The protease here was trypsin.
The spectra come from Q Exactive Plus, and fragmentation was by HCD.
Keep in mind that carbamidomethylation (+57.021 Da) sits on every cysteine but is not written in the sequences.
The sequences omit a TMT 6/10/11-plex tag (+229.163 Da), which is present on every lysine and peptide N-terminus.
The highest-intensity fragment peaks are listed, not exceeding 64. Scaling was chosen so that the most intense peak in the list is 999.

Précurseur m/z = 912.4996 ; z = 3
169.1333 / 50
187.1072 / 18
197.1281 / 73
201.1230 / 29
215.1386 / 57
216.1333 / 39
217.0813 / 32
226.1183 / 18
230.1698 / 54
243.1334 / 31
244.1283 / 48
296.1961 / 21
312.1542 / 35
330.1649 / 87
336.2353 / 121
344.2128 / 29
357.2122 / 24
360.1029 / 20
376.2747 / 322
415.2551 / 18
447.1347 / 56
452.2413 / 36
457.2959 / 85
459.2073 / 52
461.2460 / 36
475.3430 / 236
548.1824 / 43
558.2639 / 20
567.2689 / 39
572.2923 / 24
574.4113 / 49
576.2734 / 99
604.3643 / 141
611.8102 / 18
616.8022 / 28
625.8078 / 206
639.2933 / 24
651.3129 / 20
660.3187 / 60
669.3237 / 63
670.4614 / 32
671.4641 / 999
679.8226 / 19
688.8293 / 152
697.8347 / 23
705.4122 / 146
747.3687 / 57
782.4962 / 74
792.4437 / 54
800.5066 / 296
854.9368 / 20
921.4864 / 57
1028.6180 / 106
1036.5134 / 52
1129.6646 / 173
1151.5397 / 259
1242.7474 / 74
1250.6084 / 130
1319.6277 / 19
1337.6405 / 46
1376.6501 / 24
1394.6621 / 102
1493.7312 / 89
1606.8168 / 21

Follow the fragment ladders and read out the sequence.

The precursor, m/z 912.4996 with charge state 3+, has neutral mass 2734.477 Da.

y ladder, starting at 19.018 for water plus a proton, read from the C-terminus:
y1 376.2747: +357.2569 = K(+229.16)
y2 475.3430: +99.0683 = V
y3 574.4113: +99.0683 = V
y4 671.4641: +97.0528 = P
y5 800.5066: +129.0425 = E
y7 1028.6180: +228.1114 = a gap that could be D + L/I, or E + V, or M + P
y8 1129.6646: +101.0466 = T
y9 1242.7474: +113.0828 = L/I
Subtract the last y ion from the whole peptide (MH+): 1492.74 = a gap, left open

b series, N-terminal residue first, counted from a proton (1.007):
b1 344.2128: +343.2055 = N with the terminal +229.16
b2 457.2959: +113.0831 = L/I
b3 604.3643: +147.0684 = F
b4 705.4122: +101.0479 = T
b5 792.4437: +87.0315 = S
b6 921.4864: +129.0427 = E
b7 1036.5134: +115.0270 = D
b8 1151.5397: +115.0263 = D
b9 1250.6084: +99.0687 = V
b10 1337.6405: +87.0321 = S
b11 1394.6621: +57.0216 = G
b12 1493.7312: +99.0691 = V
b13 1606.8168: +113.0856 = L/I

Result: NLFTSEDDVSGVLT<gap 228.1114>EPVVK, incomplete where a mass is shown. Mass does not tell L from I, so L stands for either.

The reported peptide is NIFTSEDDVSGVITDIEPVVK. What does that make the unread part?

228.1114 Da is DI, whose residues add up to 228.111.
Its calculated mass is 2734.468 Da, and the precursor gives 2734.477.

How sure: near certain, 99%
Labelled peaks:
- y1, 376.2747
- y2, 475.3430
- y3, 574.4113
- y4, 671.4641
- y4^2, 336.2353
- y5, 800.5066
- y7, 1028.6180
- y8, 1129.6646
- y9, 1242.7474
- b1, 344.2128
- b2, 457.2959
- b3, 604.3643
- b4, 705.4122
- b5, 792.4437
- b6, 921.4864
- b7, 1036.5134
- b8, 1151.5397
- b9, 1250.6084
- b10, 1337.6405
- b11, 1394.6621
- b12, 1493.7312
- b13, 1606.8168
- y5-H2O, 782.4962
- b10-H2O, 1319.6277
- b11-H2O, 1376.6501
- internal PV-CO, 169.1333
- internal VS, 187.1072
- internal PV, 197.1281
- internal IT, 215.1386
- internal SE, 217.0813
- internal VSG-H2O, 226.1183
- internal IE, 243.1334
- internal VSG, 244.1283
- internal PVV, 296.1961
- internal ITD-H2O, 312.1542
- internal ITD, 330.1649
- internal SGVI, 357.2122
- internal EDD, 360.1029
- internal SEDD, 447.1347
- internal TDIE, 459.2073
- whole tag, 230.1698